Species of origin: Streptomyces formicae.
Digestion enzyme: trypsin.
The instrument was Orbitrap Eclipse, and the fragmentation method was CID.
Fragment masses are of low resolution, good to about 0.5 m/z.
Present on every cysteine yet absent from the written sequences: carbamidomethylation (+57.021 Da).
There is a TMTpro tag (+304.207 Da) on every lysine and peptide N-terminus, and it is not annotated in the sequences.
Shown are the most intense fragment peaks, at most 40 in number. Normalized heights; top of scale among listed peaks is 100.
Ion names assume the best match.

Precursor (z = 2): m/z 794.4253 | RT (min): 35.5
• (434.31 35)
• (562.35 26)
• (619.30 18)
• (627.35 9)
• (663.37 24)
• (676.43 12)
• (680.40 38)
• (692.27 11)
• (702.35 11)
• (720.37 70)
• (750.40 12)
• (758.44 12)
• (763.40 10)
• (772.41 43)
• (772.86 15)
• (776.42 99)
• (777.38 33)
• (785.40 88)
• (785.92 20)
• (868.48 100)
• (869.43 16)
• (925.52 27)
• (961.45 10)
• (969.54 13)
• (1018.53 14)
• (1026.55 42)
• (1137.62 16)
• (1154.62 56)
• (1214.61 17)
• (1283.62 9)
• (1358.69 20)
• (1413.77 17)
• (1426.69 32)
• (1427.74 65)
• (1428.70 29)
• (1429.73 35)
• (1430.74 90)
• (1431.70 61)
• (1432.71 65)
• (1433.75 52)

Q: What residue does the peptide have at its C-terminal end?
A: Arginine, written R.

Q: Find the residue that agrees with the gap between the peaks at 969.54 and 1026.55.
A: Peak-to-peak difference 57.01; matches glycine (G), residue mass 57.02.

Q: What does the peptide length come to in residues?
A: The peptide has 13 residues.

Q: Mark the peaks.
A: y6 627.35, y9 868.48, y10 969.54, y11 1026.55, y12 1154.62, b1 434.31, b2 562.35, b3 619.30, b4 720.37, b7 961.45, b8 1018.53, b10 1214.61, b12 1413.77, y12-NH3 1137.62, b4-H2O 702.35, parent-H2O^2 785.40, y9+i 869.43

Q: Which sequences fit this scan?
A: EQGTPGSGPVAQR
Match confidence: 0.99

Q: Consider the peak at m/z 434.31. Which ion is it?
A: What appears at m/z 434.31 is b1, namely the first residue (E), charge 1+.

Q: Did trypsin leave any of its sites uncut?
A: None.